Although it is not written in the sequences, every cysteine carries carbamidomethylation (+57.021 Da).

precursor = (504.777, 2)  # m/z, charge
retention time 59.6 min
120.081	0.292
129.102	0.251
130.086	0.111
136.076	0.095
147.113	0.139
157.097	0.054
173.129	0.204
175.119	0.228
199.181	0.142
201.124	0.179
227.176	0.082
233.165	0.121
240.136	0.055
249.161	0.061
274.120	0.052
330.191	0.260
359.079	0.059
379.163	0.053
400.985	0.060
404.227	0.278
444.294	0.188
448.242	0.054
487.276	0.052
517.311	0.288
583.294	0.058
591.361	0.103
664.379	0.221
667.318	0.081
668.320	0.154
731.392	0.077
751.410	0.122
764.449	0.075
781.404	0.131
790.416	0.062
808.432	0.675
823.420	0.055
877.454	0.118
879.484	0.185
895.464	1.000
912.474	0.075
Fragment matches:
175.119  y(1)
404.227  y(4)
517.311  y(5)
664.379  y(6)
751.410  y(7)
808.432  y(8)
895.464  y(9)
201.124  b(2)
790.416  y(8)-H2O
877.454  y(9)-H2O
240.136  b(3)-H2O
173.129  a(2)
379.163  internal-SGSF
120.081  Imm-F
Putative IDs:
1. ISGSFISAAR - 0.99
Mods: none
Monoisotopic mass: 1007.5400 Da
Share of listed intensity explained: 58%
Cleavages seen: 7 of 9
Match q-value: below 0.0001
Protein's organism: Mycobacterium tuberculosis
Precursor neutral mass: 1007.539 Da

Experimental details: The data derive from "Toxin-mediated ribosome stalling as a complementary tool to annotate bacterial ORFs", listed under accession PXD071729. The sample analysed here came from Mycobacterium tuberculosis H37Rv. Enzyme: trypsin. Spectra from Orbitrap Eclipse.